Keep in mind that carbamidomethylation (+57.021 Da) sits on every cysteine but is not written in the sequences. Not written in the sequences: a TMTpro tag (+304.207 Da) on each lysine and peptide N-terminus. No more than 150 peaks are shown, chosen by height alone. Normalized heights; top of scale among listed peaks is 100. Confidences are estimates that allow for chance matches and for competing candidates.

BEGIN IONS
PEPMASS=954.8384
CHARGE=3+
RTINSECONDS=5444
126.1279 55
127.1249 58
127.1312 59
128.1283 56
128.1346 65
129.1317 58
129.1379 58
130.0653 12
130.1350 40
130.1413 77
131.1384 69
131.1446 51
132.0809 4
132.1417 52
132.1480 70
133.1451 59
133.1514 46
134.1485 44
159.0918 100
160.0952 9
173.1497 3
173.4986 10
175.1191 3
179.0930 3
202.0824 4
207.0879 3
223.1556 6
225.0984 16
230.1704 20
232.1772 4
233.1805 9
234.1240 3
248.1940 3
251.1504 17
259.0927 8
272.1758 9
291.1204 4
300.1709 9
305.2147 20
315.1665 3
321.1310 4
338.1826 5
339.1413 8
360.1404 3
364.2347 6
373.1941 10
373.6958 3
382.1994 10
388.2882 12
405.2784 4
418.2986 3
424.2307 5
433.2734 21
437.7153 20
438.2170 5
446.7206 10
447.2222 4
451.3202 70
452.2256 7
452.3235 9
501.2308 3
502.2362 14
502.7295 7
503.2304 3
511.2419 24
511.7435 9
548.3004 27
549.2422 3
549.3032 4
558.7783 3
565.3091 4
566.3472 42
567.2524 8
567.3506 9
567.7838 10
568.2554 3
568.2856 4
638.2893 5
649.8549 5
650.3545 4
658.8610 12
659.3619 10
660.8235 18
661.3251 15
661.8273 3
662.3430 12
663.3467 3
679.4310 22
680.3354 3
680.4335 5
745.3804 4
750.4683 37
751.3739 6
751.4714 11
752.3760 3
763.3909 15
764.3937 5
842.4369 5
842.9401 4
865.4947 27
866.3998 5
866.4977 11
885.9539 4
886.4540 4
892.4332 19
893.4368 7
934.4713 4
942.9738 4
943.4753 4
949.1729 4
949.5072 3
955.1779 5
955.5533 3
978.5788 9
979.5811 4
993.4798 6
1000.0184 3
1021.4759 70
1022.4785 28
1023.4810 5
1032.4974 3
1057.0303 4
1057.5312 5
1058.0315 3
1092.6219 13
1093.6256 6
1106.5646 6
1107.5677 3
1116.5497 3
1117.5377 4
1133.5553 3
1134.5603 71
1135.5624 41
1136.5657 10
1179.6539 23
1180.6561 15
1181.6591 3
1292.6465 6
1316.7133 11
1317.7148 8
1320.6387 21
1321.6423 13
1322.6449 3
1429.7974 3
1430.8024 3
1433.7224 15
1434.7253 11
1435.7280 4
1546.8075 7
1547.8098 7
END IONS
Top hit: QDNTEELWLLHSNIDAIDK, probability 0.99
Mods: only the fixed ones; Monoisotopic mass: 2861.5056 Da; Share of listed intensity explained: 86%; Bond coverage: 18 of 18; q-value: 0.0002; Precursor neutral mass: 2861.493 Da; Order not fixed by the main ion series: none
Marked peaks: 451.3202 -> y1, 566.3472 -> y2, 679.4310 -> y3, 750.4683 -> y4, 865.4947 -> y5, 978.5788 -> y6, 1092.6219 -> y7, 1179.6539 -> y8, 1316.7133 -> y9, 658.8610 -> y9++, 1429.7974 -> y10, 433.2734 -> b1, 548.3004 -> b2, 662.3430 -> b3, 763.3909 -> b4, 892.4332 -> b5, 1021.4759 -> b6, 1134.5603 -> b7, 1320.6387 -> b8, 1433.7224 -> b9, 1546.8075 -> b10, 842.4369 -> b11++, 885.9539 -> b12++, 942.9738 -> b13++, 1057.0303 -> b15++, 649.8549 -> y9-H2O++, 745.3804 -> b4-H2O, 1116.5497 -> b7-H2O, 1117.5377 -> b7-NH3, 405.2784 -> a1, 993.4798 -> a6, 1106.5646 -> a7, 1292.6465 -> a8, 949.1729 -> prec-NH3+++, 202.0824 -> int(SN), 207.0879 -> int(HS-H2O), 223.1556 -> int(LH-CO), 225.0984 -> int(HS), 251.1504 -> int(LH), 259.0927 -> int(EE), 272.1758 -> int(LW-CO), 300.1709 -> int(LW), 315.1665 -> int(SNI), 321.1310 -> int(HSN-H2O), 338.1826 -> int(LHS), 339.1413 -> int(HSN), 360.1404 -> int(TEE), 364.2347 -> int(LLH), 452.2256 -> int(LHSN), 159.0918 -> immonium W, 305.2147 -> intact tag, 126.1279 -> reporter, 127.1249 -> reporter, 127.1312 -> reporter, 128.1283 -> reporter, 128.1346 -> reporter, 129.1317 -> reporter, 129.1379 -> reporter, 130.1350 -> reporter, 130.1413 -> reporter, 131.1384 -> reporter, 131.1446 -> reporter, 132.1417 -> reporter, 132.1480 -> reporter, 133.1451 -> reporter, 133.1514 -> reporter, 134.1485 -> reporter, 160.0952 -> immonium W isotope, 452.3235 -> y1 isotope, 549.3032 -> b2 isotope, 567.3506 -> y2 isotope, 650.3545 -> y9-H2O++ isotope, 659.3619 -> y9++ isotope, 663.3467 -> b3 isotope, 680.4335 -> y3 isotope, 751.4714 -> y4 isotope, 764.3937 -> b4 isotope, 842.9401 -> b11++ isotope, 866.4977 -> y5 isotope, 886.4540 -> b12++ isotope, 893.4368 -> b5 isotope, 943.4753 -> b13++ isotope, 949.5072 -> prec-NH3+++ isotope, 979.5811 -> y6 isotope, 1022.4785 -> b6 isotope, 1023.4810 -> b6 2nd isotope, 1057.5312 -> b15++ isotope, 1058.0315 -> b15++ 2nd isotope, 1093.6256 -> y7 isotope, 1107.5677 -> a7 isotope, 1135.5624 -> b7 isotope, 1136.5657 -> b7 2nd isotope, 1180.6561 -> y8 isotope, 1181.6591 -> y8 2nd isotope, 1317.7148 -> y9 isotope, 1321.6423 -> b8 isotope, 1322.6449 -> b8 2nd isotope, 1430.8024 -> y10 isotope, 1434.7253 -> b9 isotope, 1435.7280 -> b9 2nd isotope, 1547.8098 -> b10 isotope

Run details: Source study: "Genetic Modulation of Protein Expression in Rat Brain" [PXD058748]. Sample origin: Rattus norvegicus. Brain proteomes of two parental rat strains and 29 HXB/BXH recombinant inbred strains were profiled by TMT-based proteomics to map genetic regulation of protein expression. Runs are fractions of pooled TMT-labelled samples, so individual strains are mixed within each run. Protease for the digest: trypsin. Spectra were acquired by HCD fragmentation; the instrument was Orbitrap Fusion.